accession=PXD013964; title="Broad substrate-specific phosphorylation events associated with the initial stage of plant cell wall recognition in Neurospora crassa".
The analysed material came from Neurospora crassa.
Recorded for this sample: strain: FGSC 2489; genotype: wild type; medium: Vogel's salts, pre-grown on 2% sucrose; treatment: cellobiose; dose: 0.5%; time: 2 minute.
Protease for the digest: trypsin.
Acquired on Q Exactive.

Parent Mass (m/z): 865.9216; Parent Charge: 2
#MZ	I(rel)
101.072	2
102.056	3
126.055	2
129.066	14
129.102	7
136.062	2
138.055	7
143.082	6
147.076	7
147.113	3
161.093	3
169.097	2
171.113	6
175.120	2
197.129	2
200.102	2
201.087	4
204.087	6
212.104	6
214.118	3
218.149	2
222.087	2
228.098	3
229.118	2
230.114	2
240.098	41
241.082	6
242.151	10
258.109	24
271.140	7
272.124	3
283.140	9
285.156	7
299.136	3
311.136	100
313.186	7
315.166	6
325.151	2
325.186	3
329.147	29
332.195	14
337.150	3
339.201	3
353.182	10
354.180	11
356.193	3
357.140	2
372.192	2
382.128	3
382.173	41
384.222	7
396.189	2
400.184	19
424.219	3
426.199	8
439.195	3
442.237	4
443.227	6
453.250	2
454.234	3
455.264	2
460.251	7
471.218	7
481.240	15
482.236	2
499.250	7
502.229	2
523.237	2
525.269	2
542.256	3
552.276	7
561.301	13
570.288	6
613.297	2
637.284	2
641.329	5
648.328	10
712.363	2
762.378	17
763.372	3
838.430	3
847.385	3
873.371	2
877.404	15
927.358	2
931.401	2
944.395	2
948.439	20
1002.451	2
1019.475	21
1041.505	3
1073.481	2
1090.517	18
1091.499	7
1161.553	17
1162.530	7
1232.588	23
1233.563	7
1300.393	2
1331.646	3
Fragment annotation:
y1 147.11
y2 218.15
y3 332.20
y4 460.25
y5 561.30
y6 648.33
y7 762.38
y8 877.40
y9 948.44
y10 1019.48
y11 1090.52
y12 1161.55
y13 1232.59
y14 1331.65
b2 258.11
b3 329.15
b4 400.18
b5 499.25
b6 570.29
b7 641.33
b8 712.36
y1-18 129.10
y3-17 315.17
y4-17 443.23
y9-17 931.40
y10-17 1002.45
y11-17 1073.48
b2-18 240.10
b2-17 241.08
b3-18 311.14
b4-18 382.17
b5-18 481.24
b6-18 552.28
a1 102.06
a2 230.11
internal AA 143.08
internal AV 171.11
internal QA 200.10
internal AAA 214.12
internal AAV 242.15
internal QAA 271.14
internal AAAA 285.16
internal AAVA 313.19
immonium Q 101.07
Match: EQAAVAAAAADNSTQNAK
ID confidence: very strong, 99%
Also possible: nothing close
PTMs: none | Chemical formula: C69H115N23O29 | Calculated mass: 1729.8231 Da | Intensity explained: 72% | Bonds covered: 16 of 17